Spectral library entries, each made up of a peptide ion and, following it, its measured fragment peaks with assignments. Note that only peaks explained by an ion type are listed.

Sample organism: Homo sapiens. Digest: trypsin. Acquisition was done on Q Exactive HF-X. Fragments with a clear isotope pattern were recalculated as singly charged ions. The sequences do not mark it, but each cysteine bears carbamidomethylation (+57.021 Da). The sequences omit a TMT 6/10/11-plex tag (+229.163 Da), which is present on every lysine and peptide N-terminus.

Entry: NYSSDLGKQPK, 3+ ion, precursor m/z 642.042
136.076 7 Imm-Y
230.171 100 cleaved tag
316.219 5 a1
344.214 19 b1
376.277 19 y1
471.314 12 y4-17^2
473.330 56 y2
479.282 7 a2
507.278 9 b2
584.359 6 y3-17
601.389 6 y3
796.370 29 b5
1015.669 11 y5
1128.753 36 y6
1323.735 14 b8
1451.793 14 b9
Estimated probability: 99%